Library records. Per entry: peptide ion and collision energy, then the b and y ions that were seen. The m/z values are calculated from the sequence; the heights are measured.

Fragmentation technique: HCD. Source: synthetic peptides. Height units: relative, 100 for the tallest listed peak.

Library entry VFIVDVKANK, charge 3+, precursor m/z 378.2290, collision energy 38
147.113 (31) y1
230.648 (3) y4 2+
247.144 (26) b2
261.156 (72) y2
280.182 (9) y5 2+
332.193 (100) y3
337.695 (7) y6 2+
360.228 (4) b3
387.229 (10) y7 2+
460.288 (65) y4
559.356 (42) y5
674.383 (57) y6
773.452 (35) y7

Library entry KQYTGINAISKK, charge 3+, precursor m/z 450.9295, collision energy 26
147.113 (9) y1
238.166 (6) y4 2+
257.161 (3) b2
261.140 (1) b4 2+
273.684 (14) y5 2+
275.208 (5) y2
289.650 (1) b5 2+
330.706 (49) y6 2+
346.192 (4) b6 2+
362.240 (50) y3
387.248 (6) y7 2+
403.214 (14) b7 2+
415.758 (5) y8 2+
420.224 (6) b3
438.732 (14) b8 2+
466.282 (6) y9 2+
475.324 (59) y4
521.272 (5) b4
546.361 (53) y5
547.814 (17) y10 2+
578.293 (100) b5
602.838 (14) b11 2+
611.843 (22) y11 2+
660.404 (72) y6
691.377 (50) b6
773.488 (1) y7
805.420 (19) b7
830.509 (4) y8
876.457 (10) b8
931.557 (3) y9

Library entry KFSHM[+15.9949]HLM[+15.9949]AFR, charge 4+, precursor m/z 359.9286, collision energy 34
161.597 (1) y2 2+
175.119 (61) y1
250.634 (1) b4 2+
262.123 (2) b6 3+
264.139 (1) y6 3+
270.634 (2) y4 2+
276.171 (3) b2
322.187 (53) y2
327.176 (7) y5 2+
358.837 (4) y8 3+
363.203 (1) b3
387.848 (5) y9 3+
392.682 (8) b6 2+
393.224 (100) y3
395.705 (15) y6 2+
436.871 (2) y10 3+
469.223 (4) y7 2+
500.262 (4) b4
522.741 (1) b8 2+
537.752 (2) y8 2+
540.260 (21) y4
581.268 (2) y9 2+
647.297 (1) b5
653.344 (8) y5
790.403 (3) y6

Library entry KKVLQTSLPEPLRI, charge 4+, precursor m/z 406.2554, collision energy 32
129.102 (4) b2 2+
132.102 (1) y1
249.674 (27) y4 2+
257.197 (1) b2
288.203 (9) y2
299.208 (1) b5 2+
314.195 (1) y5 2+
349.732 (1) b6 2+
356.266 (1) b3
362.721 (3) y6 2+
393.248 (8) b7 2+
401.287 (17) y3
419.263 (1) y7 2+
449.790 (13) b8 2+
469.350 (2) b4
498.340 (100) y4
597.408 (3) b5
611.364 (1) b11 2+
627.382 (4) y5
698.456 (1) b6
724.435 (2) y6
785.488 (5) b7
898.572 (2) b8

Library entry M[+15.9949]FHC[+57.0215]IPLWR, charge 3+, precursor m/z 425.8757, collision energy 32
175.119 (23) y1
286.171 (15) y4 2+
295.111 (2) b2
296.604 (2) b4 2+
361.198 (29) y2
432.170 (13) b3
474.282 (31) y3
491.258 (1) y7 2+
571.335 (100) y4
592.201 (13) b4
684.419 (2) y5
705.285 (5) b5
844.450 (2) y6

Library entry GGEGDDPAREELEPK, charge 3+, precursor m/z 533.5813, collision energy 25
115.050 (12) b2
147.113 (1) y1
244.093 (7) b3
244.166 (14) y2
301.114 (1) b4
373.208 (1) y3
416.141 (1) b5
428.183 (1) b9 2+
450.743 (3) y7 2+
486.292 (3) y4
531.168 (1) b6
534.788 (47) y9 2+
557.226 (1) b11 2+
592.301 (15) y10 2+
613.768 (1) b12 2+
615.335 (1) y5
649.815 (15) y11 2+
678.326 (100) y12 2+
742.847 (23) y13 2+
744.377 (1) y6
771.358 (1) y14 2+

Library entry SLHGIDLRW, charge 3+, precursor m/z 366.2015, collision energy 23
169.595 (1) b3 2+
198.106 (1) b4 2+
201.123 (12) b2
205.097 (8) y1
237.645 (9) y3 2+
254.648 (6) b5 2+
295.158 (15) y4 2+
312.161 (24) b6 2+
338.182 (8) b3
351.700 (2) y5 2+
361.198 (65) y2
368.703 (1) b7 2+
395.204 (20) b4
446.754 (19) b8 2+
448.741 (42) y7 2+
474.282 (88) y3
505.283 (42) y8 2+
508.288 (20) b5
589.309 (100) y4
623.315 (27) b6
702.393 (1) y5
736.399 (1) b7
759.415 (10) y6
896.474 (1) y7

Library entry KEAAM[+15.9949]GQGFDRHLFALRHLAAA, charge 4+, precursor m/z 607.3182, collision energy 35
161.092 (72) y2
232.129 (7) y3
258.145 (14) b2
274.131 (11) b5 2+
302.642 (7) b6 2+
329.182 (9) b3
395.182 (2) b8 2+
400.219 (19) b4
448.875 (6) b12 3+
482.272 (3) y5
485.285 (3) y9 2+
486.570 (8) b13 3+
535.593 (3) b14 3+
541.827 (3) y10 2+
559.272 (4) b15 3+
604.276 (14) b6
604.280 (14) b11 2+
608.332 (100) y16 3+
627.339 (5) y17 3+
638.373 (8) y6
649.000 (21) b17 3+
672.809 (33) b12 2+
676.351 (9) y18 3+
688.407 (12) y12 2+
694.687 (62) b18 3+
723.709 (13) y20 3+
732.381 (22) b19 3+
745.921 (6) y13 2+
751.457 (9) y7
756.060 (20) b20 3+
779.739 (9) b21 3+
819.455 (5) y14 2+
822.494 (25) y8
847.966 (35) y15 2+
940.506 (21) y17 2+
969.563 (17) y9

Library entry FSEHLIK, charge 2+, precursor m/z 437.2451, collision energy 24
147.113 (100) y1
235.108 (17) b2
260.197 (24) y2
614.293 (41) b5
639.382 (41) y5
726.414 (57) y6

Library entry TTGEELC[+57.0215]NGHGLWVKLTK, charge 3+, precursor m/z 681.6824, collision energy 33
147.113 (35) y1
203.103 (66) b2
248.160 (45) y2
260.124 (3) b3
361.245 (36) y3
389.167 (3) b4
489.340 (32) y4
541.329 (4) y9 2+
569.840 (3) y10 2+
588.408 (15) y5
626.862 (10) y11 2+
706.877 (39) y12 2+
763.419 (41) y13 2+
774.487 (19) y6
827.940 (29) y14 2+
892.462 (16) y15 2+
920.972 (100) y16 2+
944.593 (26) y8
971.496 (10) y17 2+
1081.652 (12) y9
1138.673 (9) y10
1252.716 (10) y11
1412.747 (9) y12

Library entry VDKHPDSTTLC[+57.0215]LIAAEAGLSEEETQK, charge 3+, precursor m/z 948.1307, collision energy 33
147.113 (14) y1
215.103 (4) b2
275.171 (12) y2
343.198 (3) b3
376.219 (45) y3
480.257 (7) b4
491.235 (5) b9 2+
505.262 (29) y4
547.777 (11) b10 2+
627.793 (71) b11 2+
634.304 (29) y5
684.335 (87) b12 2+
692.336 (9) b6
740.877 (33) b13 2+
763.347 (29) y6
776.395 (27) b14 2+
811.914 (14) b15 2+
850.379 (79) y7
876.435 (6) b16 2+
880.416 (4) b8
911.954 (7) b17 2+
940.465 (5) b18 2+
963.463 (31) y8
981.464 (10) b9
1020.484 (100) y9
1091.521 (59) y10
1094.548 (21) b10
1220.564 (41) y11
1254.578 (22) b11
1291.601 (48) y12
1362.638 (56) y13
1367.662 (29) b12
1475.722 (9) y14
1480.746 (13) b13

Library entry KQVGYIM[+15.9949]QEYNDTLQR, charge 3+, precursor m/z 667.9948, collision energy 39
175.119 (63) y1
257.161 (14) b2
303.178 (24) y2
345.203 (2) b6 2+
356.229 (18) b3
413.251 (7) b4
416.262 (22) y3
418.720 (4) b7 2+
517.309 (100) y4
576.314 (57) b5
632.336 (40) y5
657.293 (2) y10 2+
689.398 (60) b6
746.379 (67) y6
836.433 (9) b7
909.442 (87) y7
964.492 (3) b8
1038.485 (25) y8
1093.535 (4) b9
1166.544 (15) y9

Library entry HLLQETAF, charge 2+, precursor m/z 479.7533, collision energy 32
166.086 (100) y1
237.123 (8) y2
246.650 (2) b4 2+
251.150 (12) b2
311.171 (2) b5 2+
361.695 (1) b6 2+
364.234 (7) b3
492.293 (13) b4
621.336 (11) b5
722.383 (6) b6
793.420 (5) b7